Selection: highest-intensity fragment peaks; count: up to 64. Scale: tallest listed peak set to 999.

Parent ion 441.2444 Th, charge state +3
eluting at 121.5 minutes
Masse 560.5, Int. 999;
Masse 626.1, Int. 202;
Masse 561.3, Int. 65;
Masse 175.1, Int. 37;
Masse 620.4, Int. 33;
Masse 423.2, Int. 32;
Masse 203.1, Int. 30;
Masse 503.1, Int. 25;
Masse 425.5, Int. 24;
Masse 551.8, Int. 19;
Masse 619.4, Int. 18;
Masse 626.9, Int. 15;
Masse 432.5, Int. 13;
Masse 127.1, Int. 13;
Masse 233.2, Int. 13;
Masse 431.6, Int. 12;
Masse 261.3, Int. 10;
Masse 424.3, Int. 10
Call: AMDDLIQFLKK
Certainty: probable
Not ruled out: none
PTMs: none | Chemical formula: C60H100N14O17S | Precursor mass error: +0.2 ppm | Matched intensity: 82% | Order taken from the database: D4-K11
Matched peaks: 175.1 [a2], 203.1 [b2], 503.1 [y8++], 560.5 [y9++], 626.1 [y10++]

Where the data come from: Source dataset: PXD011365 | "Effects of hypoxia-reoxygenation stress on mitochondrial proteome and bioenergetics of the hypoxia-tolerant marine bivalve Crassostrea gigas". The sample derives from Magallana gigas. Enzymatic digestion was performed using trypsin. MS/MS fragmentation: CID. Fragment masses are of low resolution, good to about 0.5 m/z.